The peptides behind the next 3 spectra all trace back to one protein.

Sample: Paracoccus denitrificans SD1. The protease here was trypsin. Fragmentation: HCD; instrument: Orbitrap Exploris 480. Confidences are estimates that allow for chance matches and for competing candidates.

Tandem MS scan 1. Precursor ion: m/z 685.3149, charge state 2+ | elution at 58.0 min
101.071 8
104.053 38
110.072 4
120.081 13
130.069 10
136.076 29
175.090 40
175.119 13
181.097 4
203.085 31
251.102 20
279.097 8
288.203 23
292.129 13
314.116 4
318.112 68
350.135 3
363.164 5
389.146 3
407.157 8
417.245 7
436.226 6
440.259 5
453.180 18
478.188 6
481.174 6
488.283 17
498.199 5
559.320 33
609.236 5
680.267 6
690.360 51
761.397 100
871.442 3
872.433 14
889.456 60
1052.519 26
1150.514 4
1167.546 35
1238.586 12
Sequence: MADYQAMAAELR
Chance of being right: 0.99
Lower-ranked matches: -
Fragment ions: Imm-Q 101.07, Imm-M 104.05, Imm-Y 136.08, a(2) 175.09, y(1) 175.12, b(2) 203.09, internal-DY-28 251.10, internal-DY 279.10, y(2) 288.20, internal-YQ 292.13, b(3) 318.11, internal-ADY 350.14, internal-YQA 363.16, internal-DYQ 407.16, y(3) 417.25, y(8)-18^2 436.23, a(4) 453.18, b(4) 481.17, y(4) 488.28, y(5) 559.32, b(5) 609.24, b(6) 680.27, y(6) 690.36, y(7) 761.40, y(8)-18 871.44, y(8)-17 872.43, y(8) 889.46, y(9) 1052.52, y(10)-17 1150.51, y(10) 1167.55, y(11) 1238.59

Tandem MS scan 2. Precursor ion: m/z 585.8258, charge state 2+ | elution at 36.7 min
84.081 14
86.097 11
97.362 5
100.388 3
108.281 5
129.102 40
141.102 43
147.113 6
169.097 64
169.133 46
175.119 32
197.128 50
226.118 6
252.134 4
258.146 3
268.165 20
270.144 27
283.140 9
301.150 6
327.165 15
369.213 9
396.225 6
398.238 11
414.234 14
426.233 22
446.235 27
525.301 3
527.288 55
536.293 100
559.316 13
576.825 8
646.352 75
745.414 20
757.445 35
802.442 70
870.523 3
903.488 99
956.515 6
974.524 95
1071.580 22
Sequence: VPATGVSIGVDR
Chance of being right: 0.99
Lower-ranked matches: -
Fragment ions: Imm-L/I 86.10, internal-PA-28 141.10, internal-PA 169.10, a(2) 169.13, y(1) 175.12, b(2) 197.13, internal-PAT-18 252.13, internal-TGV 258.15, b(3) 268.17, internal-PAT 270.14, internal-PATG 327.17, b(4) 369.21, a(5) 398.24, b(5) 426.23, y(4) 446.24, b(6) 525.30, y(11)-18^2 527.29, y(11)^2 536.29, y(5) 559.32, precursor-18^2 576.83, y(6) 646.35, y(7) 745.41, y(8) 802.44, y(9) 903.49, y(10)-18 956.52, y(10) 974.52, y(11) 1071.58

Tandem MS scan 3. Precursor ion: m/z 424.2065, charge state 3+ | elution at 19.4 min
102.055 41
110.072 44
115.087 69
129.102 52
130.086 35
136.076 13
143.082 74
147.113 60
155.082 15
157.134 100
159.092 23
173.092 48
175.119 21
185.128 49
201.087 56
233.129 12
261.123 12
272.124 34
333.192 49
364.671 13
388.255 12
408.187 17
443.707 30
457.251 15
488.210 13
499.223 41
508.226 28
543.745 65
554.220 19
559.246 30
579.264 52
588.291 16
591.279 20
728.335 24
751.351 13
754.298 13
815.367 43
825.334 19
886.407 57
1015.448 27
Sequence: IAAEASHEEWK
Chance of being right: 0.99
Lower-ranked matches: -
Fragment ions: Imm-E 102.06, Imm-H 110.07, internal-AA-28 115.09, y(1)-18 129.10, y(1)-17 130.09, internal-AA 143.08, y(1) 147.11, a(2) 157.13, Imm-W 159.09, internal-AE-28 173.09, b(2) 185.13, internal-AE 201.09, internal-AAE 272.12, y(2) 333.19, y(5)^2 364.67, y(6)^2 408.19, y(7)^2 443.71, y(8)-18^2 499.22, y(8)^2 508.23, y(9)^2 543.75, y(10)^2 579.26, y(4) 591.28, y(5) 728.34, y(6) 815.37, y(7) 886.41, y(8) 1015.45

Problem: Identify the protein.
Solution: Histidine--tRNA ligase (hisS, A1B3C5).

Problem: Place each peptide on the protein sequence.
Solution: VPATGVSIGVDR (356-367), MADYQAMAAELR (396-407), IAAEASHEEWK (462-472).

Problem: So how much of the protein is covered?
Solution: Residue count: 35 covered of 494 total (7%).